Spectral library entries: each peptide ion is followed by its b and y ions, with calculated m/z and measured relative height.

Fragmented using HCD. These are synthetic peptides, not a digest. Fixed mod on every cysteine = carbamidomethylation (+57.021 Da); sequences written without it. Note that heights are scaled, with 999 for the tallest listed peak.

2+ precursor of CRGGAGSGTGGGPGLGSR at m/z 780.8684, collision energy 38
175.119 540 y1
317.139 326 b2
319.172 224 y3
431.182 61 b4
432.257 82 y4
586.331 245 y6
643.352 82 y7
700.374 184 y8
703.294 61 b8
757.395 510 y9
804.342 82 b9
858.443 255 y10
861.363 61 b10
915.464 408 y11
918.385 336 b11
975.406 632 b12
1002.496 214 y12
1059.518 550 y13
1129.480 387 b14
1187.576 224 y15
1242.564 102 b15
1244.598 999 y16
1386.618 71 b17

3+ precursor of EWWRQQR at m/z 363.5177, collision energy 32
175.119 220 y1
294.172 679 y4 2+
303.178 70 y2
387.212 999 y5 2+
431.236 230 y3
480.252 110 y6 2+

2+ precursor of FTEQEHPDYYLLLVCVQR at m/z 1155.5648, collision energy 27
175.119 40 y1
506.225 30 b4
562.277 170 y4
635.267 130 b5
661.345 90 y5
772.326 599 b6
774.429 140 y6
838.435 270 y13 2+
887.513 80 y7
902.956 40 y14 2+
966.985 100 y15 2+
984.406 70 b8
1000.597 100 y8
1031.507 90 y16 2+
1082.031 40 y17 2+
1147.469 60 b9
1163.661 40 y9
1310.532 40 b10
1326.724 90 y10
1423.616 70 b11
1441.751 40 y11
1536.701 90 b12
1538.804 999 y12
1675.862 110 y13
1748.853 80 b14

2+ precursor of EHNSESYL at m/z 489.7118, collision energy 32
132.102 999 y1
267.109 470 b2
295.165 270 y2
381.152 270 b3
468.184 200 b4
597.226 260 b5
684.258 639 b6
847.322 160 b7

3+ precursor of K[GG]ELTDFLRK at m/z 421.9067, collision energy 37
147.113 120 y1
208.653 40 y3 2+
282.187 440 y4 2+
303.214 280 y2
339.700 80 y5 2+
372.188 100 b2
390.224 130 y6 2+
416.298 829 y3
446.766 50 y7 2+
485.272 100 b3
511.287 110 y8 2+
563.366 999 y4
678.393 799 y5
779.441 749 y6
892.525 290 y7
1021.568 210 y8

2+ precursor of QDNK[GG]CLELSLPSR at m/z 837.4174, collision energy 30
175.119 60 y1
244.093 50 b2
262.151 40 y2
358.136 70 b3
359.204 999 y3
472.288 270 y4
559.320 490 y5
600.274 80 b4
658.853 120 y10 2+
672.404 450 y6
715.875 70 y11 2+
801.446 549 y7
914.531 430 y8
1002.431 30 b7
1074.561 619 y9
1115.515 20 b8
1202.547 20 b9
1315.631 30 b10
1316.699 80 y10
1430.742 60 y11

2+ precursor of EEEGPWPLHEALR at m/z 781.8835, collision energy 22
175.119 110 y1
259.092 50 b2
288.203 40 y2
359.240 100 y3
388.135 30 b3
418.243 40 y7 2+
445.157 30 b4
488.283 130 y4
511.283 20 y8 2+
542.209 20 b5
559.809 250 y9 2+
588.320 719 y10 2+
625.342 190 y5
652.841 539 y11 2+
717.362 150 y12 2+
728.289 180 b6
738.426 60 y6
825.341 20 b7
835.478 999 y7
938.425 50 b8
1021.558 60 y8
1075.484 70 b9
1118.611 150 y9
1175.632 100 y10
1204.527 50 b10
1275.564 20 b11
1304.675 40 y11
1388.648 70 b12

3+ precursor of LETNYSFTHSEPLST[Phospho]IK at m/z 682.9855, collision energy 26
147.113 70 y1
243.134 440 b2
260.197 80 y2
344.182 40 b3
369.694 20 y6 2+
441.211 30 y3
458.225 40 b4
596.784 30 y10 2+
621.288 40 b5
670.318 60 y11 2+
713.834 230 y12 2+
738.380 160 y6
795.366 190 y13 2+
852.387 200 y14 2+
902.911 999 y15 2+
954.454 80 y8
967.433 170 y16 2+
1091.513 60 y9
1192.561 30 y10

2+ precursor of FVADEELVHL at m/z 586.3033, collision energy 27
132.102 80 y1
247.144 470 b2
269.161 10 y2
318.181 50 b3
433.208 20 b4
481.313 40 y4
512.769 20 y9 2+
610.356 50 y5
691.293 20 b6
739.398 100 y6
854.425 180 y7
925.463 999 y8
1024.531 90 y9